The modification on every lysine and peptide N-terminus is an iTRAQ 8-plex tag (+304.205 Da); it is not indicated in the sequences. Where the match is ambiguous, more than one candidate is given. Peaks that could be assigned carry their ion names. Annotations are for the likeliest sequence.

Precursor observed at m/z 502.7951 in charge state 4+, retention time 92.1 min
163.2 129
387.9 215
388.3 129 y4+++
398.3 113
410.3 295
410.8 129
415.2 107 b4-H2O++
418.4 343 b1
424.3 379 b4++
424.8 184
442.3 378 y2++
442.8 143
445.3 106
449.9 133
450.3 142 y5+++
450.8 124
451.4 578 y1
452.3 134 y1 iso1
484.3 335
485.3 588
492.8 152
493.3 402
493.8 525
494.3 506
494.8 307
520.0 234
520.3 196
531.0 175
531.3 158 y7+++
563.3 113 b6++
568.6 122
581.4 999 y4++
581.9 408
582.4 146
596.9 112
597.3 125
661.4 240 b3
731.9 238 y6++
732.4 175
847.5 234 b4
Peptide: IQDWYDKK, 99%
PTMs: only the fixed ones; Elemental formula: C72[13C]21H146N21[15N]3O24; Calculated mass: 2007.1557 Da; Precursor error: -2.2 ppm; Intensity explained: 41%; From protein: Keratin, type I cytoskeletal 9 (KRT9, P35527); Location: 185-192; Species: Homo sapiens; Precursor neutral mass: 2007.151 Da; Order not shown by the fragments: Y5-D6

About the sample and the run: The origin of the sample is Homo sapiens. Experimental condition: material: brain frontal lobe extract; clinical group: non-dementia postmortem; extract: streptavidin affinity capture eluate with biotinylated somatostatin peptide baits; mixed baits: SST28, SST14, SST14Δ7–10 control. Peptides were generated by digestion with trypsin. Spectra from Orbitrap Fusion ETD, fragmentation method CID. Expect fragment mass errors of up to 0.5 m/z.